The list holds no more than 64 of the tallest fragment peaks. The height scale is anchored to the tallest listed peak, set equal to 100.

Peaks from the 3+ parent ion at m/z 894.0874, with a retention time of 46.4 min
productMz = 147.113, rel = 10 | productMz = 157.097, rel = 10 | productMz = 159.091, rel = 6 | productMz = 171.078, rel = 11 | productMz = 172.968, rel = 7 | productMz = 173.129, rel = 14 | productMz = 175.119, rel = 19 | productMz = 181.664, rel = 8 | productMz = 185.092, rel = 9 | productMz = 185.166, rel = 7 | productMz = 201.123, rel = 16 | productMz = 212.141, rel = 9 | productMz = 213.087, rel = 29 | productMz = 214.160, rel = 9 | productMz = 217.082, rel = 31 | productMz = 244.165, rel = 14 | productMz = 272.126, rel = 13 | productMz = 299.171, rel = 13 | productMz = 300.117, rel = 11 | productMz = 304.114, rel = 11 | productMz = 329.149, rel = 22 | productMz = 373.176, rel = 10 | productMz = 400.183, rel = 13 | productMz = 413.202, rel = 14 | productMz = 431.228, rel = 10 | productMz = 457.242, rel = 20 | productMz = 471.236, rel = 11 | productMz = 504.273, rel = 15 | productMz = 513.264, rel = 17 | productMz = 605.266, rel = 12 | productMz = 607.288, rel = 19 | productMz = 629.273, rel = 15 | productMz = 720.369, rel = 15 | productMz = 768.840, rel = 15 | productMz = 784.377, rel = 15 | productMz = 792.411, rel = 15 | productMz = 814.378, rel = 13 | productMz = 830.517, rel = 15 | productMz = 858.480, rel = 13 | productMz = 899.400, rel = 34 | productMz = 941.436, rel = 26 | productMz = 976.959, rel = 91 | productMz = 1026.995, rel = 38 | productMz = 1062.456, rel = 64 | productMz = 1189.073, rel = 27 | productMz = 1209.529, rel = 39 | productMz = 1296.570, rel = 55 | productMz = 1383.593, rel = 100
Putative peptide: TDSPDLVASLNALSSFYDENSAHAR (secure)
Formula: C114H174N32O43
Theoretical neutral mass: 2679.2413 Da
Precursor mass error: -0.3 ppm
Share of listed intensity explained: 65%
Cleavages seen: 12 of 24
Observed mass: 2679.240 Da
Order not shown by the fragments: T1-D2, P4-L6, S9-L13, E19-A24
Ions assigned:
| m/z | ion |
|---|---|
| 175.119 | y1 |
| 784.377 | y7 |
| 899.400 | y8 |
| 1062.456 | y9 |
| 1209.529 | y10 |
| 605.266 | y10++ |
| 1296.570 | y11 |
| 1383.593 | y12 |
| 941.436 | y17++ |
| 976.959 | y18++ |
| 1189.073 | y22++ |
| 217.082 | b2 |
| 304.114 | b3 |
| 629.273 | b6 |
| 157.097 | internal SP-CO |
| 173.129 | internal SL-CO |
| 185.092 | internal SP |
| 201.123 | internal SL |
| 213.087 | internal PD |
| 299.171 | internal LNA |
| 300.117 | internal DSP |
| 413.202 | internal SPDL |

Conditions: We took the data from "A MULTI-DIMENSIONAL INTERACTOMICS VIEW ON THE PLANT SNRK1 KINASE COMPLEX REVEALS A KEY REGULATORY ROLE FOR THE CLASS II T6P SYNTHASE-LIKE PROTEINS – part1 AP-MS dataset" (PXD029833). Sample species: Arabidopsis thaliana. Proteins were subjected to digestion with trypsin.